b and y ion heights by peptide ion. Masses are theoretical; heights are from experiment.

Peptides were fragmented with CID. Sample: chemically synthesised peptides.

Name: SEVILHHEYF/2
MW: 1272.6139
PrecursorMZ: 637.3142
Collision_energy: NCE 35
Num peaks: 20
217.08 9 b2
316.15 10 b3
329.15 7 y2
408.72 4 b7^2
429.23 6 b4
473.24 26 b8^2
479.74 2 y7^2
529.28 16 y8^2
542.32 4 b5
554.77 100 b9^2
593.80 6 y9^2
595.25 10 y4
679.38 6 b6
732.31 13 y5
816.44 7 b7
845.39 15 y6
945.48 18 b8
958.48 10 y7
1057.55 4 y8
1108.54 8 b9

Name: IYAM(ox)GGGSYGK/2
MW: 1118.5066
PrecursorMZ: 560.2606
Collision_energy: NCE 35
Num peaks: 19
204.13 2 y2
277.15 23 b2
348.19 7 b3
367.20 2 y3
386.67 2 y8^2
422.19 20 y9^2
454.23 2 y4
495.23 8 b4
503.72 20 y10^2
511.25 3 y5
552.25 2 b5
568.27 4 y6
625.29 24 y7
753.32 1 b8
772.33 20 y8
843.37 100 y9
916.39 2 b9
973.41 1 b10
1006.43 8 y10

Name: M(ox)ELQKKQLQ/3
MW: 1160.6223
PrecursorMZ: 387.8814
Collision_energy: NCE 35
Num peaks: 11
147.08 42 y1
260.16 8 y2
277.09 17 b2
322.71 17 y5^2
323.67 8 b5^2
443.28 75 y7^2
451.74 17 b7^2
507.80 100 y8^2
508.28 92 b8^2
516.31 58 y4
518.23 17 b4